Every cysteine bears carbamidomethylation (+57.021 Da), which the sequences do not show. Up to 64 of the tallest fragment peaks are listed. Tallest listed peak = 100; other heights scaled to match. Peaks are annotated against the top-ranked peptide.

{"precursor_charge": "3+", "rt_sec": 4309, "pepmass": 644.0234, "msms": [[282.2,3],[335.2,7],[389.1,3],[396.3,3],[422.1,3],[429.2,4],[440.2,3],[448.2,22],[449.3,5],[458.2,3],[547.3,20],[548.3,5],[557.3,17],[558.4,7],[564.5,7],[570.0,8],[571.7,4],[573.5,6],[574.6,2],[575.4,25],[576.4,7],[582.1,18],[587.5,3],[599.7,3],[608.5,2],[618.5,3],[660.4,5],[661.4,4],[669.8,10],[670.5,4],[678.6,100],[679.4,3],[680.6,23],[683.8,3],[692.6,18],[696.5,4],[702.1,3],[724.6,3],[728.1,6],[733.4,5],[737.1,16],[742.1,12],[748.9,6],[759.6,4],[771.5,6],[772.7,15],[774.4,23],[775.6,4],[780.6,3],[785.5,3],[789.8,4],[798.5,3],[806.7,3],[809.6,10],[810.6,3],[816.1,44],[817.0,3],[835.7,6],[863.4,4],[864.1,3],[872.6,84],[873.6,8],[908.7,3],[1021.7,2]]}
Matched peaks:
  335.2 y2 +CR
  448.2 y3 +L
  547.3 y4 +V
  660.4 y5 +L
  774.4 y6 +N
  573.5 y10++
  678.6 y12++ +PI
  771.5 y14++ +SV
  575.4 b5
  785.5 b7 +PI
  692.6 b13++
  742.1 b14++ +V
  458.2 b4-H2O
  557.3 b5-H2O
  449.3 y3 isotope
  548.3 y4 isotope
  576.4 b5 isotope
  775.6 y6 isotope
Rank 1: LFQSVPIGQSVNLVLCR - 0.99
Elemental formula: C86H144N24O24S
Backbone bonds with an ion: 8 of 16
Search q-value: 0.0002
Observed mass: 1929.048 Da
Residues whose order the peaks leave open: L1-Q3, S4-V5, P6-I7, G8-V11, C16-R17

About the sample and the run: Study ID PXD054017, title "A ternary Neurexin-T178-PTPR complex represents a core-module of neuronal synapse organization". The study covers Mus musculus and Rattus norvegicus. Experimental condition: material: brain membrane fraction; treatment: affinity purification with anti-NRX1A; method: Orbitrap Elite, CID top10. Cleaved with trypsin. Fragmentation | CID. The fragment scans are low resolution (about ±0.5 m/z).